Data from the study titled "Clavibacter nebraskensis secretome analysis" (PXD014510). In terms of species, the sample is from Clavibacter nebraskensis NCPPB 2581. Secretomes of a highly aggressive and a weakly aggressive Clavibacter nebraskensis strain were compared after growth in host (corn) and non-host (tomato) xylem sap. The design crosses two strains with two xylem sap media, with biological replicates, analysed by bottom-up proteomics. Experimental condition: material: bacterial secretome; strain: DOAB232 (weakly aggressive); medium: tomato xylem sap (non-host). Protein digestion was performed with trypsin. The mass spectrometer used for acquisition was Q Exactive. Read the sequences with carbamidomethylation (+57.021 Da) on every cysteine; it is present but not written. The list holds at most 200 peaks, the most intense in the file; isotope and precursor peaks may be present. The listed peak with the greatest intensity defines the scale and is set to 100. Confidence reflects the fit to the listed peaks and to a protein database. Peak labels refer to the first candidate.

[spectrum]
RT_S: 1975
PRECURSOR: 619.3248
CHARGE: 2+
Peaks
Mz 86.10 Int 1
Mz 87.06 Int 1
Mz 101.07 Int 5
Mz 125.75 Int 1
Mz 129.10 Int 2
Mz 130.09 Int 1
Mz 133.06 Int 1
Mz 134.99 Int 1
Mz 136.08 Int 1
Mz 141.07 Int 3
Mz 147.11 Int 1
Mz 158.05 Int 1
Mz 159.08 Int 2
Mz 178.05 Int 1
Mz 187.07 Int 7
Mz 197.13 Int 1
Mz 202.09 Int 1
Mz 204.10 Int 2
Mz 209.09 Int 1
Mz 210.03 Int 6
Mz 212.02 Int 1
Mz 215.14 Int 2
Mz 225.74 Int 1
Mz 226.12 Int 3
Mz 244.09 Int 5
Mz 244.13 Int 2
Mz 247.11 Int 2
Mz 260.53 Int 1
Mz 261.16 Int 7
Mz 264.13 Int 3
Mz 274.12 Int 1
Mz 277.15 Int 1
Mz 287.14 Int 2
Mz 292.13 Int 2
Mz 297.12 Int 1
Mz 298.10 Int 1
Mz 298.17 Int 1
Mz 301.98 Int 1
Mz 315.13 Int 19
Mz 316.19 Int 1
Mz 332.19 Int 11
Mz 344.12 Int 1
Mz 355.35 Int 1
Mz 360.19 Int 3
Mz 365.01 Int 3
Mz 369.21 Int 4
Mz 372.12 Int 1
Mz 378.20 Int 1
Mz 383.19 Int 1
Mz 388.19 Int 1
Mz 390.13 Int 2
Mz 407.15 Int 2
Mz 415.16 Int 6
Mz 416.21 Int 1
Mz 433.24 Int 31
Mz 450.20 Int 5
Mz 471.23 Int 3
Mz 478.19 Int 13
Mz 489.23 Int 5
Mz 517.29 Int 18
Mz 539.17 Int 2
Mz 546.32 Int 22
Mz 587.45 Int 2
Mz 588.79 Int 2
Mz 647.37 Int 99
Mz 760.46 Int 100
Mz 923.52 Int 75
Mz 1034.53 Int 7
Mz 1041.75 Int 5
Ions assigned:
ion	m/z
y1 +K	147.11
y2 +N	261.16
y3 +A	332.19
y4 +T	433.24
y5 +L	546.32
y6 +T	647.37
y7 +I	760.46
y8 +Y	923.52
b2 +AD	187.07
b3 +Q	315.13
b4 +Y	478.19
y1-H2O	129.10
y1-NH3	130.09
y2-NH3	244.13
y4-NH3	416.21
y9-H2O²⁺	517.29
b3-H2O	297.12
b3-NH3	298.10
a2	159.08
a3	287.14
a4	450.20
int(IT-H2O)	197.13
int(IT)	215.14
int(DQ)	244.09
int(QY-CO)	264.13
int(YI)	277.15
int(QY)	292.13
int(TLT-H2O)	298.17
int(TLT)	316.19
int(YIT-H2O)	360.19
int(YIT)	378.20
int(DQY)	407.15
immonium L/I	86.10
immonium N	87.06
immonium Q	101.07
immonium Y	136.08
Peptide call: ADQYITLTANK
Confidence: confident
Modified residues: none
Calculated monoisotopic mass: 1236.6350 Da
Precursor mass error: +0.0 ppm
Matched intensity: 87%
Cleavages seen: 9 of 10
Organism: Clavibacter nebraskensis
Measured neutral mass: 1236.635 Da